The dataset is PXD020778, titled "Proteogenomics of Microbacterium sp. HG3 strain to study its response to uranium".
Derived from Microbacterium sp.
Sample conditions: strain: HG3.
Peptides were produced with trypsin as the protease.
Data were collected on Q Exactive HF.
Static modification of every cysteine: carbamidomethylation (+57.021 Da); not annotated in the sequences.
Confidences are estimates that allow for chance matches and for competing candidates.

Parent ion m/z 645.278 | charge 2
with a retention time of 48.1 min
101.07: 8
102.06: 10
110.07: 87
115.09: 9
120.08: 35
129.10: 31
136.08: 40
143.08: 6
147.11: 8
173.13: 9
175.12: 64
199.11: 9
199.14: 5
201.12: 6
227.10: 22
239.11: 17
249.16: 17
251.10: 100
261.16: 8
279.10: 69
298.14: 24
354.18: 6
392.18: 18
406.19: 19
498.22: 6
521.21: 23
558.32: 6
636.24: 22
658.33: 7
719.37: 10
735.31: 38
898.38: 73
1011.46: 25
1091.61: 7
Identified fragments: 175.12 [y1]; 406.19 [y3]; 521.21 [y4]; 636.24 [y5]; 735.31 [y6]; 898.38 [y7]; 1011.46 [y8]; 279.10 [b2]; 392.18 [b3]; 251.10 [a2]; 136.08 [imm. Y]
ID: DYIYVDDCAR, probability 99%
Molecular formula: C55H80N14O20S
Calculated monoisotopic mass: 1288.5394 Da
Backbone bonds with an ion: 7 of 9
Precursor neutral mass: 1288.541 Da